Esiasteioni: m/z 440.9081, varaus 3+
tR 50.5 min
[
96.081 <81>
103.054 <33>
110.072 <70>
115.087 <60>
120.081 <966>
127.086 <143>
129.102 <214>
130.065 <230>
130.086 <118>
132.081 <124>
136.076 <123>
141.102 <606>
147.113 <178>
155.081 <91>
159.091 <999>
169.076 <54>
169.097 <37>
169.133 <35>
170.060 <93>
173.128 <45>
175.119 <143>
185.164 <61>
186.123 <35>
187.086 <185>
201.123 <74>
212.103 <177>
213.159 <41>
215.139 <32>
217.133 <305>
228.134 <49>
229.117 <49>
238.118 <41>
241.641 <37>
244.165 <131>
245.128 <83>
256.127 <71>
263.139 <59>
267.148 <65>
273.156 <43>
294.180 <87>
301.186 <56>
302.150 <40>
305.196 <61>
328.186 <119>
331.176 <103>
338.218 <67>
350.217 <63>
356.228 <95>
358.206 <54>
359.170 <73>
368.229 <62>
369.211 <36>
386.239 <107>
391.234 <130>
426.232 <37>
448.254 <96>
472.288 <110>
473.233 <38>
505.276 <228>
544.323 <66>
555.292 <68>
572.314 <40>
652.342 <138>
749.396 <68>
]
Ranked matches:
#1 [Carbamidomethyl]-KSLWPFGGPFK: 0.60
#2 K[Carbamidomethyl]SLWPFGGPFK: 0.25
Observed mass: 1319.702 Da
Fragment annotation under the best match:
ion	m/z
y1	147.113
y2	294.180
y3	391.234
y4	448.254
y5	505.276
y6	652.342
y7	749.396
b1	186.123
b2	273.156
b3	386.239
b4	572.314
y1-H2O	129.102
y1-NH3	130.086
b2-NH3	256.127
b3-H2O	368.229
b3-NH3	369.211
b4-NH3	555.292
a4	544.323
int GP-CO	127.086
int GP	155.081
int SL-CO	173.128
int SL	201.123
int GGP	212.103
int PF-CO	217.133
int PF	245.128
int PFG	302.150
int PFGG	359.170
imm. F	120.081
imm. W	159.091

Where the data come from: The proteins underwent trypsin digestion. The fragments were produced by HCD.